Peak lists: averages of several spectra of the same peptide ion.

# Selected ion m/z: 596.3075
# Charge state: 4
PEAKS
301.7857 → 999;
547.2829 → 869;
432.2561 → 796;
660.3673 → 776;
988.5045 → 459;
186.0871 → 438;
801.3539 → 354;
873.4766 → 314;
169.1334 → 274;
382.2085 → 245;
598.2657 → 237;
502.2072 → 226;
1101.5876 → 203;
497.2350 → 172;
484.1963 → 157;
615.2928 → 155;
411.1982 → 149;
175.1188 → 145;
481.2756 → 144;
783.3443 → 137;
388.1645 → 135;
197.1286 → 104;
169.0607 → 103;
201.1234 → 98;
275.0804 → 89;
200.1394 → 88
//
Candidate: QVC[Carbamidomethyl]NLADPVGQVIDGGVLDSGLR
Chance of being right: 99%
Alternatives: none
Modifications: carbamidomethylation on C3; Share of listed intensity explained: 81%; Bonds covered: 11 of 22; Residues whose order the peaks leave open: Q1-C3, A6-D7, P8-V12, G15-V17, S20-L22
Matched peaks:
ion	m/z
int. PV-CO	169.1334
y1	175.1188
int. GQ	186.0871
int. PV	197.1286
a2	200.1394
int. C[Carbamidomethyl]N	275.0804
int. PVGQ	382.2085
b3	388.1645
y4	432.2561
int. PVGQV	481.2756
b4-H2O	484.1963
b4	502.2072
y5	547.2829
b5-NH3	598.2657
b5	615.2928
y6	660.3673
b7-H2O	783.3443
b7	801.3539
y9	873.4766
y10	988.5045
y11	1101.5876

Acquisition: Species of origin: Escherichia coli. The fragmentation method was HCD.